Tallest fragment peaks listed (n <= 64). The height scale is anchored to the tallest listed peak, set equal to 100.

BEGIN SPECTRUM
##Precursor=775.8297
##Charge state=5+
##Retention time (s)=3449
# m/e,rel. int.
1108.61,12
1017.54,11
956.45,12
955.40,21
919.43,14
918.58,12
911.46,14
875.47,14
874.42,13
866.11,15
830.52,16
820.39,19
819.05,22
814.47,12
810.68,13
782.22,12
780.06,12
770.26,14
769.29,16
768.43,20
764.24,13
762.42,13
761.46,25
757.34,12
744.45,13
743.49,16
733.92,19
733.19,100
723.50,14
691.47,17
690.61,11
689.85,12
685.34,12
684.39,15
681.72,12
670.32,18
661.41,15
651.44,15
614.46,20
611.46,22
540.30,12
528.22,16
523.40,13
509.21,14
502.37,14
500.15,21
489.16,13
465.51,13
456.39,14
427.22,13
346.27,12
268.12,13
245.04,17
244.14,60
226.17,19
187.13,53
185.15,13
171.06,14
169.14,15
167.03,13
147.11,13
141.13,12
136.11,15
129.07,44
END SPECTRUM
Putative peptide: TSAPKEFPASPSIKPVTTSLAQTAPPSLQKAPSTTIPK (high, 90%)
Share of listed intensity explained: 32%
Annotated peaks:
129.07,y1-H2O
147.11,y1
171.06,b2-H2O
226.17,y2-H2O
244.14,y2
465.51,b9²⁺
614.46,b6
733.19,y14²⁺
743.49,y7
761.46,b7
762.42,b7 isotope
780.06,y23³⁺
814.47,y8
918.58,y18²⁺

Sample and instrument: Sample origin: Mus musculus. C2C12 myotube nuclear extracts incubated with His-tagged PGC-1α CTD (or no bait), RNase A or RNasin pretreatment; His pull-down, TCA precipitation, trypsin digest, C18 cleanup; nanoLC-MS/MS DDA on Orbitrap Fusion Lumos; Progenesis export. Cleaved with trypsin. Fragment tolerance: 0.5 m/z.